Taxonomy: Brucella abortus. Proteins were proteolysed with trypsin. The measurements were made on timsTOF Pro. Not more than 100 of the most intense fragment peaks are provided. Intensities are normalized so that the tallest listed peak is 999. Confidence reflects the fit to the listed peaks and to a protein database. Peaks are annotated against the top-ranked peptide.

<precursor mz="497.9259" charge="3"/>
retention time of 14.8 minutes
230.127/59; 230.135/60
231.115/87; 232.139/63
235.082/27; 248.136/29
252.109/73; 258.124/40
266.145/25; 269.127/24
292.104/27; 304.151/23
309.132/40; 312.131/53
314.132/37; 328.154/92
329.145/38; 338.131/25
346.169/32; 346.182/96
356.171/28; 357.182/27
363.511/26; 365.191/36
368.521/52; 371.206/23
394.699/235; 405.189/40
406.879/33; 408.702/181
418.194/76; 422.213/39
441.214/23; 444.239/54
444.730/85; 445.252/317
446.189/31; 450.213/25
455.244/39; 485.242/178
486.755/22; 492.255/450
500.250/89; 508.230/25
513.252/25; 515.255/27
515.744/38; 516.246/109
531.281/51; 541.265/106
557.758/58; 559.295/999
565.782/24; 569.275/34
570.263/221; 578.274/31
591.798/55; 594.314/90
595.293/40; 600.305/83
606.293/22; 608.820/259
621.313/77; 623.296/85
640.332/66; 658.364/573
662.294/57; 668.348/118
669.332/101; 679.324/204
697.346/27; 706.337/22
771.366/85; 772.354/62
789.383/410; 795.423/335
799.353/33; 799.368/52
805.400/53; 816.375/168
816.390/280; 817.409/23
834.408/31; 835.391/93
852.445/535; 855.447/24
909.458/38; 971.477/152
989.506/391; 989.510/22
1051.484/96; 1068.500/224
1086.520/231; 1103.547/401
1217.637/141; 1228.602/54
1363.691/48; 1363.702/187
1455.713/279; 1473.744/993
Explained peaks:
ion	m/z
y2 +GR	232.139
y3 +N	346.182
y4 +V	445.252
y5 +N	559.295
y6 +V	658.364
y7 +H	795.423
y8 +G	852.445
y9 +H	989.506
y10 +N	1103.547
y10(3+)	368.521
y11(2+) +I	608.820
y12 +F	1363.702
b6	697.346
b7 +H	834.408
y10-NH3	1086.520
y11-NH3(2+)	600.305
b2-H2O	258.124
b3-H2O	371.206
b5-NH3	623.296
b7-H2O	816.390
b7-H2O(2+)	408.702
b9-H2O(2+)	515.255
b9-NH3(2+)	515.744
a2	248.136
precursor-NH3(3+)	492.255
int NH	252.109
int NHG	309.132
int INH	365.191
int INHG	422.213
int NHGH	446.189
Candidate: QFINHGHVNVNGR (very high)
PTMs: none | Calculated mass: 1490.7491 Da | Precursor mass error: +4.5 ppm | Explained intensity: 49% | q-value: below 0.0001 | Order not shown by the fragments: G12-R13